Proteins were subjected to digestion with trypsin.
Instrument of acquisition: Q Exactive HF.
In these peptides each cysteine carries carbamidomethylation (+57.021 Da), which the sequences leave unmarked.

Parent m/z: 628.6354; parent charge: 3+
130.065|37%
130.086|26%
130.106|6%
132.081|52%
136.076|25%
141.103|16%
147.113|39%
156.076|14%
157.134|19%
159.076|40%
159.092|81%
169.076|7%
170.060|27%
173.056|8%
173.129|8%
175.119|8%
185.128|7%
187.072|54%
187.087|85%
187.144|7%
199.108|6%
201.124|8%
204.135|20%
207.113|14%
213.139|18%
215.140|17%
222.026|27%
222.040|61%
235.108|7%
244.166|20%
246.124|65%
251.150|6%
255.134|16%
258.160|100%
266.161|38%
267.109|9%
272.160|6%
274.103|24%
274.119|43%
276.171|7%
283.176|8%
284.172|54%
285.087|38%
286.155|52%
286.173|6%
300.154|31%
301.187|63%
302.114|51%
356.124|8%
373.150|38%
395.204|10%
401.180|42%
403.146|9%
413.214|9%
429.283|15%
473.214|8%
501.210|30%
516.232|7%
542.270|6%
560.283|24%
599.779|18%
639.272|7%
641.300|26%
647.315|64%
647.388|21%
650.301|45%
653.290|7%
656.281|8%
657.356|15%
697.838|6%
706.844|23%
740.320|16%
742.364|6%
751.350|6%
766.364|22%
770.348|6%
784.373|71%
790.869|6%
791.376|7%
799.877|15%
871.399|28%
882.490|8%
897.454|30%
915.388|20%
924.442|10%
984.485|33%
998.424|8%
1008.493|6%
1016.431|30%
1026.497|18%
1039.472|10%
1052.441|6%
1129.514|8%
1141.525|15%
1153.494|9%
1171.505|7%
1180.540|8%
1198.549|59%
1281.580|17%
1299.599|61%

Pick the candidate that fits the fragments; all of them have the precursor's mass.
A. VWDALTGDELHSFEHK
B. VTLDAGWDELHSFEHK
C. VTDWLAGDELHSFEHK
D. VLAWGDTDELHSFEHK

Best fit: A

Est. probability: 0.99
Ions assigned: 258.160 [a2] | 159.092 [imm(W)] | 784.373 [y6] | 647.315 [y5] | 1299.599 [y11] | 1198.549 [y10] | 284.172 [y2] | 187.072 [int(DA)] | 286.155 [b2] | 302.114 [int(WD)] | 650.301 [y11(2+)] | 274.119 [int(WD-28)] | 401.180 [b3] | 159.076 [int(TG)] | 147.113 [y1] | 373.150 [int(WDA)] | 266.161 [y2-18] | 300.154 [int(DAL)] | 501.210 [int(HSFE)] | 897.454 [y7] | 641.300 [y11-18(2+)] | 130.086 [y1-17] | 560.283 [y4] | 274.103 [int(TGD)] | 706.844 [y12(2+)] | 766.364 [y6-18] | 157.134 [int(AL-28)] | 1026.497 [y8] | 599.779 [y10(2+)] | 1281.580 [y11-18] | 215.140 [int(LT)] | 1141.525 [y9] | 799.877 [y14(2+)] | 207.113 [y3(2+)] | 395.204 [y3-18] | 403.146 [int(TGDE)] | 413.214 [y3] | 267.109 [int(EH)] | 1180.540 [y10-18] | 173.056 [int(GD)] | 185.128 [int(AL)] | 187.144 [int(LT-28)] | 235.108 [int(SF)] | 791.376 [y14-18(2+) M+1] | 790.869 [y14-18(2+)] | 742.364 [y13(2+)] | 697.838 [y12-18(2+)] | 251.150 [int(LH)] | 1008.493 [y8-18] | 272.160 [int(LTG)] | 542.270 [y4-18]